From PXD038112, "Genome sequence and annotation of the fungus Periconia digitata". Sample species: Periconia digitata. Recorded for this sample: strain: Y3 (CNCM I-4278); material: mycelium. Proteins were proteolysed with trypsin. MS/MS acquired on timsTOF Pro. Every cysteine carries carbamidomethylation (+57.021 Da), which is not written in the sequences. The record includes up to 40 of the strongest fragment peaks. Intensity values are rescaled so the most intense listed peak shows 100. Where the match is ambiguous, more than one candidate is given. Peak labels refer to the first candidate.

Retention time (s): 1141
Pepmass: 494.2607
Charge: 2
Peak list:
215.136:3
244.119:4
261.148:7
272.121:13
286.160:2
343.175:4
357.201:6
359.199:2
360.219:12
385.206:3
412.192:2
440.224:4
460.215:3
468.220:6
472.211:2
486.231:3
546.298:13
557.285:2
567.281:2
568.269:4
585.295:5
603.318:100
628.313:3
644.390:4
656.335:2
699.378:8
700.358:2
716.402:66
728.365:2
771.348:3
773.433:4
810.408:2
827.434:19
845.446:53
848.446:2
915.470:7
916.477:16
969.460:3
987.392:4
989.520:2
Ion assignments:
m/z 261.15: y(2)
m/z 272.12: b(3)
m/z 343.18: internal-GWV
m/z 360.22: y(3)
m/z 385.21: b(4)
m/z 486.23: internal-EIGW
m/z 546.30: y(4)
m/z 603.32: y(5)
m/z 628.31: b(6)
m/z 699.38: y(6)-NH3
m/z 716.40: y(6)
m/z 827.43: y(7)-H2O
m/z 845.45: y(7)
m/z 916.48: y(8)
Assignment: AAEIGWVNK - very strong
Theoretical neutral mass: 986.5185 Da
Precursor error: -11.8 ppm
Explained intensity: 79%
Cleavages seen: 7 of 8
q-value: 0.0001
Protein: Enoyl-CoA hydratase (PDIGIT_LOCUS13730, A0A9W4XTY1)
Location: 208-216
Protein's organism: Periconia digitata
Residues the ladder does not order: N8-K9